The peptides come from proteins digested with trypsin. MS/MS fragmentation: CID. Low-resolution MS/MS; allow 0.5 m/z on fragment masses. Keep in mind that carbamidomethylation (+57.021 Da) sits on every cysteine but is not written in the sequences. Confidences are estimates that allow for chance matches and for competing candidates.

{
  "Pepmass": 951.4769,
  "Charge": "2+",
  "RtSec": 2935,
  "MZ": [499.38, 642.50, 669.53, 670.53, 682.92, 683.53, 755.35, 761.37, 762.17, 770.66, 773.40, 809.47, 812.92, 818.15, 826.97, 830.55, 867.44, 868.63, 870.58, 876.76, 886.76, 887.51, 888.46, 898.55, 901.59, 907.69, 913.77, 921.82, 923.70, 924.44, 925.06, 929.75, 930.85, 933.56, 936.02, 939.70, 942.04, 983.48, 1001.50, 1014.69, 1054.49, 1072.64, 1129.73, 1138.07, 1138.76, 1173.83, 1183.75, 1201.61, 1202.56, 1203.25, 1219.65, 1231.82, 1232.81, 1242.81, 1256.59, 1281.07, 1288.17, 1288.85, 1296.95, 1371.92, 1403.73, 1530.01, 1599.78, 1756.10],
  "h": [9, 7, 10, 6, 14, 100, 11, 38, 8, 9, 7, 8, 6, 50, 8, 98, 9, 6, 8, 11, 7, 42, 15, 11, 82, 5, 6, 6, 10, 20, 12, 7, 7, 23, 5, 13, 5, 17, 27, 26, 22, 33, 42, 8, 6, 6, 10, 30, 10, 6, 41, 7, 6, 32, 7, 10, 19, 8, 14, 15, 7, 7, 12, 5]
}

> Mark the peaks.
y5 499.38, y7 +PS 683.53, y8 +F 830.55, y9 +A 901.59, y10 +I 1014.69, y11 +D 1129.73, y12 +L 1242.81, y13 +E 1371.92, y15 +GT 1530.01, b8 773.40, b9 +D 888.46, b10 +I 1001.50, b11 +A 1072.64, b12 +F 1219.65, b14 +PS 1403.73, b16 +PV 1599.78, b18 +GV 1756.10, b8-H2O 755.35, b9-H2O 870.58, b10-H2O 983.48, b11-H2O 1054.49, b12-H2O 1201.61, b12-H2O+i 1202.56

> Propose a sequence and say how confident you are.
1. GEGEGTELDIAFPSPVGVK	secure

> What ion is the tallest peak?
The m/z 683.53 peak is y7, meaning the last 7 residues (PSPVGVK), charge 1+.

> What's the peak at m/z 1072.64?
You are looking at b11 at m/z 1072.64, which corresponds to the first 11 residues (GEGEGTELDIA), charge 1+.

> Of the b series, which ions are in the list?
b8, b9, b10, b11, b12, b14, b16 and b18.